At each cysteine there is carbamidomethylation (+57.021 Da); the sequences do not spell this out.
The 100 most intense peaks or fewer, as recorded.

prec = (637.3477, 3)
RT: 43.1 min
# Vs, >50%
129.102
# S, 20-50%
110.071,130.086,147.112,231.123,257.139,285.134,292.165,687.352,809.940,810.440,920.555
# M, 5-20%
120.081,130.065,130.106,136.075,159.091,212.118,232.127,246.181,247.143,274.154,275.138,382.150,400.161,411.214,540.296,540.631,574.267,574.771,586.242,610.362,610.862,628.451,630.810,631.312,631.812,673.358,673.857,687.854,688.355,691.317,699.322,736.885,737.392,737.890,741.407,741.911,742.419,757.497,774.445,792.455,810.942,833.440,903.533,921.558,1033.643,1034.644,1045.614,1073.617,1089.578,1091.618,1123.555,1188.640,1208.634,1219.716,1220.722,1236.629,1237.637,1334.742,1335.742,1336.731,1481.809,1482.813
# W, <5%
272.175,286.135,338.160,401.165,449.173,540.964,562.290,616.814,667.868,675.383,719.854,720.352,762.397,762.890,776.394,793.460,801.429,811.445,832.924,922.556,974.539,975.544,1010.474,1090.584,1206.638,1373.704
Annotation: 110.071 is imm(H), 120.081 is imm(F), 129.102 is y1-H2O+, 130.086 is y1-NH3+, 130.106 is y1-H2O+ M+1, 136.075 is imm(Y), 147.112 is y1+, 159.091 is imm(W), 246.181 is y2+, 257.139 is internal HF-CO, 274.154 is b2-H2O+, 275.138 is b2-NH3+, 285.134 is internal HF, 286.135 is internal HF M+1, 292.165 is b2+, 400.161 is internal HFD, 401.165 is internal HFD M+1, 411.214 is b3-H2O+, 540.296 is y12+++, 540.631 is y12+++ M+1, 540.964 is y12+++ M+2, 586.242 is internal HFDW, 610.362 is y9++, 610.862 is y9++ M+1, 628.451 is y5+, 667.868 is y10++, 691.317 is b5+, 719.854 is b10++, 720.352 is b10++ M+1, 741.407 is y11++, 741.911 is y11++ M+1, 757.497 is y6+, 776.394 is b11++, 801.429 is y12-NH3++, 809.940 is y12++, 810.440 is y12++ M+1, 810.942 is y12++ M+2, 811.445 is y12++ M+3, 832.924 is b12++, 903.533 is y7-NH3+, 920.555 is y7+, 921.558 is y7+ M+1, 922.556 is y7+ M+2, 1033.643 is y8+, 1034.644 is y8+ M+1, 1219.716 is y9+, 1220.722 is y9+ M+1, 1334.742 is y10+, 1335.742 is y10+ M+1, 1481.809 is y11+, 1482.813 is y11+ M+1
ID: YKHFDWLYERLLVK (99%)
Precursor error: -2.0 ppm; Matched intensity: 65%; Protein: Sorting nexin-9 (SNX9, Q9Y5X1); Order taken from the database: Y1-K2

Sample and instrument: The sample was obtained from Homo sapiens. Protease for the digest: trypsin. The method of fragmentation was HCD.